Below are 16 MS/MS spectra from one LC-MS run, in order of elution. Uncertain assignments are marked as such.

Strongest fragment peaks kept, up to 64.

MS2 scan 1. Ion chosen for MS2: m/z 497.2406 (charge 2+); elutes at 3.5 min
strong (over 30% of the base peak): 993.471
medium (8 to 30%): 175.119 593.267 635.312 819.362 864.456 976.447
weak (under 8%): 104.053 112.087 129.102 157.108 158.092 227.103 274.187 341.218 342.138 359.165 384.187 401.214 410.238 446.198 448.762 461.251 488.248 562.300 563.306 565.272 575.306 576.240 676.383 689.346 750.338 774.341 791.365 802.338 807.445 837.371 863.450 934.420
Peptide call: RSDSFPER
Reliability: 0.99
Ion assignments: {"y1": 175.119, "y3": 401.214, "y5": 635.312, "y6": 750.338, "y7": 837.371, "b3": 359.165, "b4": 446.198, "b5": 593.267, "b7": 819.362, "y1-H2O": 157.108, "y1-NH3": 158.092, "y3-NH3": 384.187, "b3-NH3": 342.138, "b5-NH3": 576.240, "b7-NH3": 802.338, "a5": 565.272, "a7": 791.365, "prec": 993.471, "Imm-R-NH3": 112.087}

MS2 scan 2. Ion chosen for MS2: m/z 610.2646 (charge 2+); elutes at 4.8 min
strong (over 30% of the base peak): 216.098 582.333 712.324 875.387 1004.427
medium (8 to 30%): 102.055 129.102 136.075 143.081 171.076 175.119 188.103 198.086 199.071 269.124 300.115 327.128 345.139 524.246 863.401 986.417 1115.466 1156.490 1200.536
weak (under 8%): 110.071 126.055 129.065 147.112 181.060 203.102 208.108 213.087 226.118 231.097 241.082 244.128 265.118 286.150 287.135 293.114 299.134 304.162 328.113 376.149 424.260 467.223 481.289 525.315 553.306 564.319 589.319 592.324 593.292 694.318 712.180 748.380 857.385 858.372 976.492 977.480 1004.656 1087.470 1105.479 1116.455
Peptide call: NTEYTSGYER
Reliability: 0.99
Ion assignments: {"y1": 175.119, "y2": 304.162, "y3": 467.223, "y4": 524.246, "y6": 712.324, "y7": 875.387, "y8": 1004.427, "y9": 1105.479, "b2": 216.098, "b3": 345.139, "y2-H2O": 286.150, "y2-NH3": 287.135, "y6-H2O": 694.318, "y7-H2O": 857.385, "y8-H2O": 986.417, "y9-H2O": 1087.470, "b2-H2O": 198.086, "b2-NH3": 199.071, "b3-H2O": 327.128, "b3-NH3": 328.113, "a2": 188.103, "internal TE-CO": 203.102, "internal TE-H2O": 213.087, "internal TE": 231.097, "internal YT": 265.118, "internal EY": 293.114, "Imm-E": 102.055, "Imm-Y": 136.075}

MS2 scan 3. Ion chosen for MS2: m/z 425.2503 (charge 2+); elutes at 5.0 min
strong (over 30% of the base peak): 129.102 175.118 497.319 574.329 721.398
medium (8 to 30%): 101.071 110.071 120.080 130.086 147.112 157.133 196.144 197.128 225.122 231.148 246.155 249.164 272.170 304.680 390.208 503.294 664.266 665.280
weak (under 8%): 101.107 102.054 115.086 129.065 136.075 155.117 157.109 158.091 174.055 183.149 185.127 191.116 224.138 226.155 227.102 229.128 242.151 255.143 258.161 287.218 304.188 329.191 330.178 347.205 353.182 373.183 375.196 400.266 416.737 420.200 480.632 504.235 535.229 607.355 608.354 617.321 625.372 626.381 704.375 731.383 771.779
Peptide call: KFAIGSAR
Reliability: 0.99
Ion assignments: {"y1": 175.118, "y2": 246.155, "y4": 390.208, "y5": 503.294, "y6": 574.329, "y7": 721.398, "b3": 347.205, "y1-H2O": 157.109, "y1-NH3": 158.091, "y2-NH3": 229.128, "y4-NH3": 373.183, "y7-NH3": 704.375, "b2-H2O": 258.161, "b3-NH3": 330.178, "a1": 101.107, "prec-NH3^2": 416.737, "internal AIG": 242.151, "Imm-F": 120.080}

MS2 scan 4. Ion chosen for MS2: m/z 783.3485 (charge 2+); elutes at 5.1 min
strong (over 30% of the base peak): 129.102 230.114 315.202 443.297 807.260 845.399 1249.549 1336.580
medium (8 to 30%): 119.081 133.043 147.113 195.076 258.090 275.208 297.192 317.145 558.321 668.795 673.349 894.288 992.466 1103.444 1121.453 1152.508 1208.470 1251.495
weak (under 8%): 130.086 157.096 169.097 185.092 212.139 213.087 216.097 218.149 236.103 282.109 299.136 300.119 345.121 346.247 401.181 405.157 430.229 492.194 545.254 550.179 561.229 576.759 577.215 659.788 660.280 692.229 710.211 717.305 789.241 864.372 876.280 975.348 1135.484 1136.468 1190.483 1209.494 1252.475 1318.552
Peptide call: TQSPC[+57.0215]FGDDDPAKK
Reliability: 0.99
Ion assignments: {"y1": 147.113, "y2": 275.208, "y3": 346.247, "y4": 443.297, "y5": 558.321, "y6": 673.349, "y8": 845.399, "y9": 992.466, "y10": 1152.508, "y10^2": 576.759, "y11": 1249.549, "y12": 1336.580, "y12^2": 668.795, "b2": 230.114, "b3": 317.145, "y1-H2O": 129.102, "y1-NH3": 130.086, "y12-H2O^2": 659.788, "y12-NH3^2": 660.280, "b2-NH3": 213.087, "b3-H2O": 299.136, "b3-NH3": 300.119, "internal SP-CO": 157.096, "internal PA": 169.097, "internal SP": 185.092, "internal QS": 216.097, "internal PC[+57.0215]": 258.090, "internal PAK": 297.192, "internal SPC[+57.0215]": 345.121, "internal PC[+57.0215]F": 405.157, "internal SPC[+57.0215]F": 492.194, "internal PC[+57.0215]FGDD": 692.229, "Imm-C(cam)": 133.043}

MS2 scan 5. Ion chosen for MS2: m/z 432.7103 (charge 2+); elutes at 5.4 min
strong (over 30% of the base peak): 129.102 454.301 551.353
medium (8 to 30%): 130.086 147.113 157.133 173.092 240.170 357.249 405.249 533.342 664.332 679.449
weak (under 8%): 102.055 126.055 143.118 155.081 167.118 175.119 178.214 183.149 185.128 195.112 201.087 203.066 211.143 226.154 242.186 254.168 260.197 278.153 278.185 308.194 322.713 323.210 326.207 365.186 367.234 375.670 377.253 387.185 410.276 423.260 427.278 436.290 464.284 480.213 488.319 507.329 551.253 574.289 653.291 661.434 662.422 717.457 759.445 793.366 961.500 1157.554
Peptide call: AELADSMK
Reliability: 0.90
Ion assignments: {"y1": 147.113, "y2": 278.153, "y3": 365.186, "y4": 480.213, "y5": 551.253, "y6": 664.332, "b2": 201.087, "y1-H2O": 129.102, "y1-NH3": 130.086, "a2": 173.092, "Imm-E": 102.055}

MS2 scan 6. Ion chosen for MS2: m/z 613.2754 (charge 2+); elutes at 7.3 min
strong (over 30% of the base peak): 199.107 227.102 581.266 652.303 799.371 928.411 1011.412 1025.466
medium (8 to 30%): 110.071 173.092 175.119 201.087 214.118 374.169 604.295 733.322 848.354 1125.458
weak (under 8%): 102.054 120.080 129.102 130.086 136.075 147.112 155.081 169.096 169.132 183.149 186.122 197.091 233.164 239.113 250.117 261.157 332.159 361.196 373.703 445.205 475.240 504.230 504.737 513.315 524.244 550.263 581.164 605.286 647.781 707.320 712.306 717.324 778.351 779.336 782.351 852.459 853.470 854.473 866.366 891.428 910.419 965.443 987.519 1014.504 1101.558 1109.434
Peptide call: AEPEFAGGYER
Reliability: 0.99
Ion assignments: {"y1": 175.119, "y4": 524.244, "y5": 581.266, "y6": 652.303, "y7": 799.371, "y8": 928.411, "y9": 1025.466, "b2": 201.087, "y7-NH3": 782.351, "y9-H2O^2": 504.230, "a2": 173.092, "internal EP-CO": 199.107, "internal EP": 227.102, "internal PEF": 374.169, "internal PEFA": 445.205, "Imm-E": 102.054, "Imm-F": 120.080, "Imm-Y": 136.075}

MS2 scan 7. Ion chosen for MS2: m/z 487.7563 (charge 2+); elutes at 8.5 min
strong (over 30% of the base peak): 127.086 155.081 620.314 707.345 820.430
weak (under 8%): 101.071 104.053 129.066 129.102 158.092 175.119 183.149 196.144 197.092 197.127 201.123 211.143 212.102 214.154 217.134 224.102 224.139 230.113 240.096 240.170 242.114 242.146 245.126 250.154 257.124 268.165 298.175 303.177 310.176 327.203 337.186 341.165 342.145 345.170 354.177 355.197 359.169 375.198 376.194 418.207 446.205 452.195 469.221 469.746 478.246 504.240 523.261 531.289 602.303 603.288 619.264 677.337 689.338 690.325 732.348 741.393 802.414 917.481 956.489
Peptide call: GPLSPFNSR
Reliability: 0.99
Ion assignments: {"y1": 175.119, "y3": 376.194, "y4": 523.261, "y5": 620.314, "y6": 707.345, "y6^2": 354.177, "y7": 820.430, "y8": 917.481, "b2": 155.081, "b3": 268.165, "b4": 355.197, "y1-NH3": 158.092, "y2-NH3": 245.126, "y3-NH3": 359.169, "y5-H2O": 602.303, "y5-NH3": 603.288, "y6-H2O": 689.338, "y6-NH3": 690.325, "y6-H2O^2": 345.170, "y7-H2O": 802.414, "b3-H2O": 250.154, "b4-H2O": 337.186, "a2": 127.086, "a3": 240.170, "a4": 327.203, "internal PL-CO": 183.149, "internal LS": 201.123, "internal PL": 211.143, "internal PLS": 298.175, "internal SPFN": 446.205}

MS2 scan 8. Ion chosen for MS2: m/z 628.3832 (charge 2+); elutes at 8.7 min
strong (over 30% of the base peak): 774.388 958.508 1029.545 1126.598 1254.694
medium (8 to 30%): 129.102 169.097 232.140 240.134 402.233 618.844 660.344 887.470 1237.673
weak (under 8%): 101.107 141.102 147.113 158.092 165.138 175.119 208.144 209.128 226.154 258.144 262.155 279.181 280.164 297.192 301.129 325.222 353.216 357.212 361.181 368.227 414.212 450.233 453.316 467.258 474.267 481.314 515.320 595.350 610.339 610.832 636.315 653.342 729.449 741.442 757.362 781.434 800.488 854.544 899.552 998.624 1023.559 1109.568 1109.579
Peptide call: KEVVATLLPSAK
Reliability: 0.90
Ion assignments: {"y1": 147.113, "y4": 402.233, "y5": 515.320, "y7": 729.449, "y8": 800.488, "y9": 899.552, "y10": 998.624, "b2": 258.144, "b3": 357.212, "b7": 741.442, "y1-H2O": 129.102, "b2-H2O": 240.134, "a1": 101.107}
Looks chimeric with: KPAAINWIEGR/2 at m/z 627.85, with y1 175.119, b2 226.154, y2 232.140, b3 297.192, y3 361.181, b4 368.227, y4 474.267, b5 481.314, y5 660.344, y6 774.388, b7 781.434, y7 887.470, y8 958.508, b9 1023.559, y9 1029.545, y10 1126.598

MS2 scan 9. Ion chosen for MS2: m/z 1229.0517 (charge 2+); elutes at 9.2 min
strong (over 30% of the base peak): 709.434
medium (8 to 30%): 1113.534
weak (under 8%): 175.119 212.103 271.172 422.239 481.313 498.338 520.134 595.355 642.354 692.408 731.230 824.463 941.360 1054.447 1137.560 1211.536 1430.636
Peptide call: NLEEAAAAEQGGGC[+57.0215]DQVDSSPVPR
Reliability: 0.60
Close rivals: something unlisted, probability 0.40
Ion assignments: {"y1": 175.119, "y6": 642.354, "y14": 1430.636}

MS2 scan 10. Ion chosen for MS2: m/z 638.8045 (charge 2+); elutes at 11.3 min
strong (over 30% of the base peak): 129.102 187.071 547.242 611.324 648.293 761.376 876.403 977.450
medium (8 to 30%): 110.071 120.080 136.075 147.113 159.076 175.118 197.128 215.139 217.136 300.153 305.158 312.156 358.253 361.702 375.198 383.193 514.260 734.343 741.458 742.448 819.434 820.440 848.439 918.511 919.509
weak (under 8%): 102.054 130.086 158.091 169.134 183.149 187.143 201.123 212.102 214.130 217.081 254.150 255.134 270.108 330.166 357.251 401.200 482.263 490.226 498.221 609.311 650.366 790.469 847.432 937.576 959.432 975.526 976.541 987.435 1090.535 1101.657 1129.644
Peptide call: DALTDLTGDAER
Reliability: 0.99
Ion assignments: {"y1": 175.118, "y3": 375.198, "y4": 490.226, "y5": 547.242, "y6": 648.293, "y7": 761.376, "y8": 876.403, "y9": 977.450, "y10": 1090.535, "b2": 187.071, "b3": 300.153, "b4": 401.200, "y1-NH3": 158.091, "y9-H2O": 959.432, "b4-H2O": 383.193, "b5-H2O": 498.221, "a2": 159.076, "internal LT-CO": 187.143, "internal LT-H2O": 197.128, "internal LT": 215.139, "internal TD": 217.081, "internal LTD-H2O": 312.156, "internal LTD": 330.166, "Imm-E": 102.054}

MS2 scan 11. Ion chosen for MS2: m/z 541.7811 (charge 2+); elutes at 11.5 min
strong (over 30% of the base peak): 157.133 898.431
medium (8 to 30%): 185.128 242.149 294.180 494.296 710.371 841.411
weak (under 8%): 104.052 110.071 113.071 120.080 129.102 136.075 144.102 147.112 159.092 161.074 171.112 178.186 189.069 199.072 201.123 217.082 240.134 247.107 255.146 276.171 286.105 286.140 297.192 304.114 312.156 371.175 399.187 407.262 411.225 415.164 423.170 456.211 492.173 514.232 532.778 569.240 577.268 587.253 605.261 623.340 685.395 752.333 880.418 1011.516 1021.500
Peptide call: ALGMSESLFK
Reliability: 0.99
Ion assignments: {"y1": 147.112, "y2": 294.180, "y3": 407.262, "y4": 494.296, "y5": 623.340, "y6": 710.371, "y7": 841.411, "y8": 898.431, "y9": 1011.516, "b2": 185.128, "b3": 242.149, "y1-H2O": 129.102, "y2-H2O": 276.171, "y8-H2O": 880.418, "a2": 157.133, "prec-H2O^2": 532.778, "internal GM-CO": 161.074, "internal LG": 171.112, "internal GM": 189.069, "internal SE-H2O": 199.072, "internal SL": 201.123, "internal SE": 217.082, "internal SES-H2O": 286.105, "internal SES": 304.114, "Imm-M": 104.052, "Imm-F": 120.080}

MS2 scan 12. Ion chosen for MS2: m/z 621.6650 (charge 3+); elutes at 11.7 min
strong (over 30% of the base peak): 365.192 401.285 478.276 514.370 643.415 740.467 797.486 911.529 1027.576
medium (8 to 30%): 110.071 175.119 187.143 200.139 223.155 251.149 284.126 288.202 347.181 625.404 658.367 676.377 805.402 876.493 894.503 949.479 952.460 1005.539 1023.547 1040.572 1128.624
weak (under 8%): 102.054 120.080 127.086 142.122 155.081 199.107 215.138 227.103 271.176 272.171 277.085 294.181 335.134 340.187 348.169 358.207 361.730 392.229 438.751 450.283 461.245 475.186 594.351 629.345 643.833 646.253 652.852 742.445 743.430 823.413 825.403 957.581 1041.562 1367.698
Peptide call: NLHIPTM[+15.9949]ENGPELILR
Reliability: 0.99
Ion assignments: {"y1": 175.119, "y2": 288.202, "y3": 401.285, "y4": 514.370, "y5": 643.415, "y6": 740.467, "y7": 797.486, "y8": 911.529, "y9": 1040.572, "b3": 365.192, "b4": 478.276, "b6": 676.377, "b7": 823.413, "b8": 952.460, "y2-NH3": 271.176, "y5-H2O": 625.404, "y6-H2O^2": 361.730, "y8-NH3": 894.503, "y9-NH3": 1023.547, "y12-H2O": 1367.698, "b3-H2O": 347.181, "b3-NH3": 348.169, "b4-NH3": 461.245, "b6-H2O": 658.367, "b7-H2O": 805.402, "a2": 200.139, "a4": 450.283, "internal GP-CO": 127.086, "internal GP": 155.081, "internal PT": 199.107, "internal LH-CO": 223.155, "internal PE": 227.103, "internal LH": 251.149, "internal M[+15.9949]E": 277.085, "internal PEL": 340.187, "internal PTM[+15.9949]E": 475.186, "internal PTM[+15.9949]ENG": 646.253, "Imm-E": 102.054, "Imm-H": 110.071}

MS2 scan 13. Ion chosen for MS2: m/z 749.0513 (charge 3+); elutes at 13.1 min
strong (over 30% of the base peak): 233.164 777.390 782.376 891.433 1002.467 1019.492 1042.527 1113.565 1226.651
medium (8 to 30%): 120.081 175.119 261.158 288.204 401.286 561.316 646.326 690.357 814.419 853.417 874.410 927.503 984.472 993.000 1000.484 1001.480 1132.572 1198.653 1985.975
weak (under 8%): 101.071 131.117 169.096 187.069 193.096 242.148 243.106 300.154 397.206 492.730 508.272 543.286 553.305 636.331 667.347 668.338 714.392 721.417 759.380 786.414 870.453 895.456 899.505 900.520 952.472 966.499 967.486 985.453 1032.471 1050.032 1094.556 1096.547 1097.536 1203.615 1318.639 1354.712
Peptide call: FLNDRPAIDALQNSEC[+57.0215]LIR
Reliability: 0.99
Ion assignments: {"y1": 175.119, "y2": 288.204, "y3": 401.286, "y4": 561.316, "y5": 690.357, "y6": 777.390, "y7": 891.433, "y8": 1019.492, "y9": 1132.572, "y10": 1203.615, "y11": 1318.639, "y17^2": 993.000, "b2": 261.158, "b5": 646.326, "b7": 814.419, "b8": 927.503, "b9": 1042.527, "b10": 1113.565, "b11": 1226.651, "b12": 1354.712, "y6-H2O": 759.380, "y7-NH3": 874.410, "y8-H2O": 1001.480, "y8-NH3": 1002.467, "b10-NH3": 1096.547, "a2": 233.164, "a8": 899.505, "a11": 1198.653, "internal PA": 169.096, "internal DA": 187.069, "internal LQ": 242.148, "internal QN": 243.106, "internal AID": 300.154, "internal PAID": 397.206, "Imm-Q": 101.071, "Imm-F": 120.081}

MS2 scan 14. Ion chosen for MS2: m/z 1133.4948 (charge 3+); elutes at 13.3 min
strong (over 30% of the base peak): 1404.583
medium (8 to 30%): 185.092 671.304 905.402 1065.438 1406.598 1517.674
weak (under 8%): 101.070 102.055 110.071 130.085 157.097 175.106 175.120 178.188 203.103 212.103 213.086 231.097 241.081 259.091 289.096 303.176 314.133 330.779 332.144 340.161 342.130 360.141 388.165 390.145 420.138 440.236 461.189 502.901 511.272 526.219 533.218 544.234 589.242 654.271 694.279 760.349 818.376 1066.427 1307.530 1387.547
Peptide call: TTEETEGLTC[+57.0215]QVC[+57.0215]QMLLPNQC[+57.0215]SFC[+57.0215]AHQR
Reliability: 0.99
Ion assignments: {"y1": 175.120, "y2": 303.176, "y3": 440.236, "y4": 511.272, "y5": 671.304, "y6": 818.376, "y7": 905.402, "y8": 1065.438, "y8^2": 533.218, "y10": 1307.530, "y10^2": 654.271, "y11": 1404.583, "y12": 1517.674, "b2": 203.103, "b3": 332.144, "b4": 461.189, "y11-NH3": 1387.547, "y11-NH3^2": 694.279, "b2-H2O": 185.092, "b3-H2O": 314.133, "a2": 175.106, "internal PN": 212.103, "internal TE-H2O": 213.086, "internal TE": 231.097, "internal EE-H2O": 241.081, "internal EE": 259.091, "internal C[+57.0215]Q": 289.096, "internal PNQ": 340.161, "internal TEE-H2O": 342.130, "internal TEE": 360.141, "internal C[+57.0215]QV": 388.165, "internal TC[+57.0215]Q": 390.145, "internal C[+57.0215]QM": 420.138, "Imm-Q": 101.070, "Imm-E": 102.055, "Imm-H": 110.071}

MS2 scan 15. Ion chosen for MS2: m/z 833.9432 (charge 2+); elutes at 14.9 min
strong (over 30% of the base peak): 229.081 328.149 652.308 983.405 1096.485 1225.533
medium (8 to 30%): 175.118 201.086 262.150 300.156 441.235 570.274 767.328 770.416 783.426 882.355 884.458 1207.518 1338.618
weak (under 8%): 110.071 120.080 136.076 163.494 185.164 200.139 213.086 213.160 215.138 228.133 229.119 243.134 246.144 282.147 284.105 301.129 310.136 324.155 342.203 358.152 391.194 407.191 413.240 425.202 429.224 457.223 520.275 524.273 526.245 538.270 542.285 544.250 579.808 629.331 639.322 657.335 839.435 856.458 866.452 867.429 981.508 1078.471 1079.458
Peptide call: YHGVSLLNPPETLNL
Reliability: 0.90
Ion assignments: {"y2": 246.144, "y7": 783.426, "b2": 301.129, "b3": 358.152, "b4": 457.223, "b5": 544.250, "b6": 657.335, "b7": 770.416, "b8": 884.458, "b9": 981.508, "y2-H2O": 228.133, "y2-NH3": 229.119, "y3-NH3": 342.203, "b5-H2O": 526.245, "b6-H2O": 639.322, "b8-H2O": 866.452, "b8-NH3": 867.429, "a4": 429.224, "Imm-H": 110.071, "Imm-Y": 136.076}

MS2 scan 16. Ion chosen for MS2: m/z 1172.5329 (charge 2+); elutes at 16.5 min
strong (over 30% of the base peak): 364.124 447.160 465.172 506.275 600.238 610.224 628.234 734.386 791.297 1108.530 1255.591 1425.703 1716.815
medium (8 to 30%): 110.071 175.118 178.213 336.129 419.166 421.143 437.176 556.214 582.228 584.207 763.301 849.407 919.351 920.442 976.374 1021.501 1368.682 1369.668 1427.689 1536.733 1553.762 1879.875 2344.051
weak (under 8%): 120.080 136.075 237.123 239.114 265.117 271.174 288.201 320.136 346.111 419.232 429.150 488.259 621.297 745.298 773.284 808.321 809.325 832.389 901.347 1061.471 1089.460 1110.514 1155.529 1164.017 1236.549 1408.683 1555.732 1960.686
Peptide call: [-17.0265]-QDHTYYQGLFSTADLDSMLR
Reliability: 0.99
Ion assignments: {"y1": 175.118, "y2": 288.201, "y4": 506.275, "y5": 621.297, "y6": 734.386, "y7": 849.407, "y8": 920.442, "y9": 1021.501, "y10": 1108.530, "y11": 1255.591, "y12": 1368.682, "y13": 1425.703, "y14": 1553.762, "y15": 1716.815, "y16": 1879.875, "b3": 364.124, "b4": 465.172, "b5": 628.234, "b6": 791.297, "b7": 919.351, "b8": 976.374, "b9": 1089.460, "b10": 1236.549, "y2-NH3": 271.174, "y4-H2O": 488.259, "y7-NH3": 832.389, "y13-NH3": 1408.683, "y14-NH3": 1536.733, "b3-H2O": 346.111, "b4-H2O": 447.160, "b5-H2O": 610.224, "b6-H2O": 773.284, "b7-H2O": 901.347, "a3": 336.129, "a4": 437.176, "a5": 600.238, "a6": 763.301, "a9": 1061.471, "prec-NH3^2": 1164.017, "prec": 2344.051, "internal TY-CO": 237.123, "internal HT": 239.114, "internal TY": 265.117, "Imm-H": 110.071, "Imm-F": 120.080, "Imm-Y": 136.075}

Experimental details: Cell line proteomes, deep-scale with peptide fractionation; LC-MS/MS on an Orbitrap Fusion Lumos; reanalysed with MaxQuant. Digest: trypsin. Instrument of acquisition: Orbitrap Fusion Lumos.